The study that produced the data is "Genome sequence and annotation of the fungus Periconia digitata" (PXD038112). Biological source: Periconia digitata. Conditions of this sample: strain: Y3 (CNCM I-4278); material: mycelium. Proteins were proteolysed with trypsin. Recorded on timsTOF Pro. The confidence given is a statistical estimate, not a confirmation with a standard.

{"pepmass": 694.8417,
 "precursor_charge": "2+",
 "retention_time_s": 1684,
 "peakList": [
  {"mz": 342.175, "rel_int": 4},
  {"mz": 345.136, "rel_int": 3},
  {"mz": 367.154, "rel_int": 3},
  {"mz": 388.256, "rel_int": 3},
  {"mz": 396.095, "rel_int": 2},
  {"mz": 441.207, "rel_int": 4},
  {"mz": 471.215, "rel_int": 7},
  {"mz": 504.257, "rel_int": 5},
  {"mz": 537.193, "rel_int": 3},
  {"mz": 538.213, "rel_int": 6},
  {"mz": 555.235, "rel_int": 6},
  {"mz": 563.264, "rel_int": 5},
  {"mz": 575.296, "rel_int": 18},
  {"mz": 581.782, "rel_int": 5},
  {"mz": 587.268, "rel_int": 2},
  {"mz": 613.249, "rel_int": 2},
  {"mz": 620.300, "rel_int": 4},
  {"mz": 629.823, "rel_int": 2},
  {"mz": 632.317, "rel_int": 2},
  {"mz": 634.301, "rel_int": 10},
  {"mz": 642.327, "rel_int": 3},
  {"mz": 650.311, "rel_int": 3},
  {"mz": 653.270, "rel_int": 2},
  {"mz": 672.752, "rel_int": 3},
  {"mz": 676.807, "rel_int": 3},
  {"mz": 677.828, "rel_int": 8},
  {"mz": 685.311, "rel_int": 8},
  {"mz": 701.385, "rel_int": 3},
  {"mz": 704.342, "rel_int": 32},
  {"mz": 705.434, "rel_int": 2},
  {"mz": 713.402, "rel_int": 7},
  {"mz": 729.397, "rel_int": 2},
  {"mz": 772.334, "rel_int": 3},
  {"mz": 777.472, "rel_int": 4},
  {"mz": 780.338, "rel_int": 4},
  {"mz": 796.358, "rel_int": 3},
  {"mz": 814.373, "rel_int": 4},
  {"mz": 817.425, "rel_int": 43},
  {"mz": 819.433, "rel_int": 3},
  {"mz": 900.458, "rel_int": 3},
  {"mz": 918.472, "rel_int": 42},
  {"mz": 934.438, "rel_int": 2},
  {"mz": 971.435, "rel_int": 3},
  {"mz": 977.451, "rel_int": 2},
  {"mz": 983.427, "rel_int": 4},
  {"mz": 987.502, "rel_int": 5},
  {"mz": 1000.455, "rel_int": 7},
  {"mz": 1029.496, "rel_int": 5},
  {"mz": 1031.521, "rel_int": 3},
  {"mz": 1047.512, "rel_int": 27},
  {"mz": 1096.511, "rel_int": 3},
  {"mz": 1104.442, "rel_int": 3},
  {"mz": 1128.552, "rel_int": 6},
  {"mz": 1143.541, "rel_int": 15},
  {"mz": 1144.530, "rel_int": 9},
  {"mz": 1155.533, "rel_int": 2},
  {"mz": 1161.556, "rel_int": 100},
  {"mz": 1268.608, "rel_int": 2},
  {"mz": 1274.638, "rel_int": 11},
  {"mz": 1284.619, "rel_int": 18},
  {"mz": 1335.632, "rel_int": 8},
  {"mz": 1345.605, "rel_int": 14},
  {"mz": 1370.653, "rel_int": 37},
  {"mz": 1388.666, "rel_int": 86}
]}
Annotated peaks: y5 = 575.296, y6 +E = 704.342, y7 +L = 817.425, y8 +T = 918.472, y9 +E = 1047.512, y10 +N = 1161.556, y11 +L = 1274.638, b3 +NLN = 342.175, b4 +E = 471.215, b9 = 1000.455, y8-H2O = 900.458, y9-H2O = 1029.496, y10-H2O = 1143.541, y10-NH3 = 1144.530, b5-NH3 = 555.235, b9-NH3 = 983.427, b10-NH3 = 1096.511, internal-NET = 345.136
Top candidate: NLNETLEADLEK
P(correct): 99%
Mods: none | Molecular formula: C58H97N15O24 | Matched intensity: 52% | Bond coverage: 8 of 11 | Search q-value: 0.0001 | Protein's organism: Periconia digitata | Residues whose order the peaks leave open: A8-D9, L10-K12